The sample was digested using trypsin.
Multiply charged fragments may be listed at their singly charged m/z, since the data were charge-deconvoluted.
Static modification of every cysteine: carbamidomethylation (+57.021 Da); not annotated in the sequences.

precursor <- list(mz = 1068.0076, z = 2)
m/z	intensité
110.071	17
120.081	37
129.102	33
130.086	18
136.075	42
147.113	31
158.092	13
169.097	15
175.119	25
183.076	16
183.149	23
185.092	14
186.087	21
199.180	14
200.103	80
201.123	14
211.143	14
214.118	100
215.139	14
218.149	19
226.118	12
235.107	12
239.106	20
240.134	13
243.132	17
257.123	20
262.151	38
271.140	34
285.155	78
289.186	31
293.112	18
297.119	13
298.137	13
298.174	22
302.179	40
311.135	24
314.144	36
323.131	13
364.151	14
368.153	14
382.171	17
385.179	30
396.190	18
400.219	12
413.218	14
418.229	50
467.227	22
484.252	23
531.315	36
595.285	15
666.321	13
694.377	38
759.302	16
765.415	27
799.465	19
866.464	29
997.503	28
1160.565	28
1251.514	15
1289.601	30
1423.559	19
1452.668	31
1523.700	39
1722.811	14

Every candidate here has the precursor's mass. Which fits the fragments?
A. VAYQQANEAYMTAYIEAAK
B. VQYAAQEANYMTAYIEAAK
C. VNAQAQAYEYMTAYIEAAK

Candidate C.

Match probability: 0.99
Fragment matches:
- 129.102: y1-18
- 130.086: y1-17
- 136.075: imm Y
- 147.113: y1
- 158.092: NA-28 internal
- 186.087: NA internal
- 200.103: AQ internal
- 201.123: y2-17
- 214.118: b2
- 215.139: IE-28 internal
- 218.149: y2
- 235.107: AY internal
- 243.132: IE internal
- 271.140: AQA internal
- 285.155: b3
- 289.186: y3
- 293.112: YE internal
- 314.144: NAQ internal
- 364.151: AYE internal
- 385.179: NAQA internal
- 396.190: b4-17
- 400.219: y4-18
- 413.218: b4
- 418.229: y4
- 467.227: b5-17
- 484.252: b5
- 531.315: y5
- 595.285: b6-17
- 666.321: b7-17
- 694.377: y6
- 765.415: y7
- 866.464: y8
- 997.503: y9
- 1160.565: y10
- 1289.601: y11
- 1452.668: y12
- 1523.700: y13
- 1722.811: y15